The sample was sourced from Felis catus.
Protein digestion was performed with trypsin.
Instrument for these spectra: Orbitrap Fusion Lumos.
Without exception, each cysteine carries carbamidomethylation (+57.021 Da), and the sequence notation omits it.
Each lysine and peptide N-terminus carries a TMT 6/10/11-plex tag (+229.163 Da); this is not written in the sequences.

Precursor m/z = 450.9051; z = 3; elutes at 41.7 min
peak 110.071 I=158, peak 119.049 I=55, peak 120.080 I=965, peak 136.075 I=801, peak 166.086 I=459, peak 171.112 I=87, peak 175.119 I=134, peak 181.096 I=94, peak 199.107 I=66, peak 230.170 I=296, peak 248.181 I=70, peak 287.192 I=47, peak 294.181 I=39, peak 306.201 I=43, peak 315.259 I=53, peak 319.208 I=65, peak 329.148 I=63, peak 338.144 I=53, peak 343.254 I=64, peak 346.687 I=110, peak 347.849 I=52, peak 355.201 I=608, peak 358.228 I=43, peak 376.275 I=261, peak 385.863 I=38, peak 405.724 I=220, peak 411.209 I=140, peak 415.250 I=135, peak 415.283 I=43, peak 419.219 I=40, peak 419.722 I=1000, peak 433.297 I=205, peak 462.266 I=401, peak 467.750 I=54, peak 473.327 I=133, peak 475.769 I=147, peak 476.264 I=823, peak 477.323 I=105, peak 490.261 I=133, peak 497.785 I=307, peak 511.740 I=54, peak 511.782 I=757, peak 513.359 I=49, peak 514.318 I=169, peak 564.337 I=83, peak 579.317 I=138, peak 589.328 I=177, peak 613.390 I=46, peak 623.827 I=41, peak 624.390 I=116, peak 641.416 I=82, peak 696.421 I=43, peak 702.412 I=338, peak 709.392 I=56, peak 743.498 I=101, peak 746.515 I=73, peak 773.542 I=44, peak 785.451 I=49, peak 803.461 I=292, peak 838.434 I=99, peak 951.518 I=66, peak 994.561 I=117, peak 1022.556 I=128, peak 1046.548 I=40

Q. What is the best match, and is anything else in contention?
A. ARHDELAYF
Posterior probability: 99%

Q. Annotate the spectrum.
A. [(110.071, "imm(H)"), (120.080, "imm(F)"), (136.075, "imm(Y)"), (166.086, "y1+"), (230.170, "cleaved tag"), (329.148, "y2+"), (346.687, "b4-NH3++"), (355.201, "b4++"), (411.209, "b5-NH3++"), (419.722, "b5++"), (467.750, "b6-NH3++"), (476.264, "b6++"), (511.782, "b7++"), (709.392, "b4+"), (838.434, "b5+"), (951.518, "b6+"), (994.561, "a7+"), (1022.556, "b7+")]

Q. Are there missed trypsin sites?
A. 1 missed, following R2.

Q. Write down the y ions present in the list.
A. y1 and y2.

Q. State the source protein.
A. Cystatin domain-containing protein (A0ABI7ZNN2), residues 95 to 103.

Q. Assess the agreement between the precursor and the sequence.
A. We calculate m/z 450.9050, so the error is +0.3 ppm.